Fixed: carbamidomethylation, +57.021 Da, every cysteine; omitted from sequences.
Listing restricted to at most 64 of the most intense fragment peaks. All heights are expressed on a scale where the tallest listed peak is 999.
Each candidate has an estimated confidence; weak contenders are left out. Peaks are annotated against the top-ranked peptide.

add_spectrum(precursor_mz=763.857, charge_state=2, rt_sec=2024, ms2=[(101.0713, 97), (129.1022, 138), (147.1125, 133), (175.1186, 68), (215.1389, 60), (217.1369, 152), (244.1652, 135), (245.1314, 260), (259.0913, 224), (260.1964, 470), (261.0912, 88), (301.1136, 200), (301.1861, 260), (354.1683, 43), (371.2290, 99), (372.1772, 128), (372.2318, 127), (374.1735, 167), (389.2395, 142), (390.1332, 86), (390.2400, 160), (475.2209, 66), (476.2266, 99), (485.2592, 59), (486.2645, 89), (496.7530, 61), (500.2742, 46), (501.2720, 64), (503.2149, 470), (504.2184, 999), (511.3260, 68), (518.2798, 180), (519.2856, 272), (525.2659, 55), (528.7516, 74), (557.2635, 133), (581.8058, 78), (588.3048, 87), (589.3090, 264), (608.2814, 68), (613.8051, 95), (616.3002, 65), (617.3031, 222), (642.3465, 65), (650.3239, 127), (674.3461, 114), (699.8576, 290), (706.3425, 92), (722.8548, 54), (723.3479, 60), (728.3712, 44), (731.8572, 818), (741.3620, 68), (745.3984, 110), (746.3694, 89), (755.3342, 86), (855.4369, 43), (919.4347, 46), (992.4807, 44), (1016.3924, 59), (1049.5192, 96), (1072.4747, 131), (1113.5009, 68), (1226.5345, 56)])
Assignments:
147.1125 y1 +K
244.1652 y2 +P
301.1861 y3 +G
511.3260 y5 +PI
919.4347 y8 +M(+15.99)M(+15.99)N
528.7516 y9^2 +H
557.2635 y10^2 +G
613.8051 y11^2 +I
706.3425 y13^2 +GQ
301.1136 b3 +DGQ
608.2814 b6 +IGH
1016.3924 b9 +M(+15.99)M(+15.99)N
1226.5345 b11 +PI
129.1022 y1-H2O
855.4369 y8-CH4SO
496.7530 y9-CH4SO^2
1049.5192 y10-CH4SO
525.2659 y10-CH4SO^2
581.8058 y11-CH4SO^2
674.3461 y13-CH4SO^2
731.8572 precursor-CH4SO^2
755.3342 precursor-NH3^2
101.0713 Q immonium
Proposed sequence: DGQIGHM(+15.99)M(+15.99)NPIGPK (prob. 99%)
Modified residues: oxidation on M7 and oxidation on M8
Formula: C63H103N19O21S2
Bonds covered: 9 of 13
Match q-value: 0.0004
Organism: Marchantia polymorpha
Observed mass: 1525.699 Da
Order taken from the database: G2-Q3, M7-N9, P10-I11

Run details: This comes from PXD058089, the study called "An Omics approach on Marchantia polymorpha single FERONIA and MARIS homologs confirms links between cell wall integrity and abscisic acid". Organism of origin: Marchantia polymorpha. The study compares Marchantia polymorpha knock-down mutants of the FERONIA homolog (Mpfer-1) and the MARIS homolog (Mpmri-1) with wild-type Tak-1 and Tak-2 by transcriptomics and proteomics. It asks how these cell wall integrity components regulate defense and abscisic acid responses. Recorded for this sample: run type: fraction series; material: thallus with rhizoids; pooled conditions: Tak-1, Tak-2, Mpfer-1, Mpmri-1; extract: strong cation exchange fractionation; fraction: SCX fraction 6. Digested with trypsin. The peptide ions were fragmented by HCD; the mass spectrometer was Q Exactive Plus.